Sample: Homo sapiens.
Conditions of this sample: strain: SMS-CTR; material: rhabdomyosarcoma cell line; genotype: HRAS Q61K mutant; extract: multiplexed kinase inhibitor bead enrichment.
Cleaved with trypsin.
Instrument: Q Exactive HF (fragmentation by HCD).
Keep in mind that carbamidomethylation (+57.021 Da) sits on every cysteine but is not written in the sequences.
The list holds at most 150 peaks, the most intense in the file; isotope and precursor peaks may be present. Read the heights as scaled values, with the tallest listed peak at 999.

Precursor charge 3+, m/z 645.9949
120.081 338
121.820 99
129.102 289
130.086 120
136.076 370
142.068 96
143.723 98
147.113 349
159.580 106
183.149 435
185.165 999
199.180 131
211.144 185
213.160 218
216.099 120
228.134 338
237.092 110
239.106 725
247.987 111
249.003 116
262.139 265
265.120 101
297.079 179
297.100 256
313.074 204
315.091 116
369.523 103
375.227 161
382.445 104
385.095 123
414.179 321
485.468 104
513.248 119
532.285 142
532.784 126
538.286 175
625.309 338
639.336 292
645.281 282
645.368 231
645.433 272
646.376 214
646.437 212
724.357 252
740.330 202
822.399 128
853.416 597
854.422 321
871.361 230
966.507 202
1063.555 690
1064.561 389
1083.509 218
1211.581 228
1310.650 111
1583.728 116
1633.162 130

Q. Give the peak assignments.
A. y1+ at 147.113, y2+ at 262.139, y3+ at 375.227, y4+ at 538.286, y5+ at 639.336, y10+ at 1211.581, y11+ at 1310.650, y12++ at 724.357, b2+ at 213.160, b9+ at 1083.509, y1-H2O+ at 129.102, y1-NH3+ at 130.086, y14-H2O++ at 853.416, a2+ at 185.165, internal TY at 265.120, internal FEH at 414.179, internal VFEH at 513.248, Imm-F at 120.081, Imm-Y at 136.076

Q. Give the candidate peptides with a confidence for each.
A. LVFEHVDQDLTTYLDK
Match probability: 99%

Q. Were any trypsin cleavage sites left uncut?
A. None present.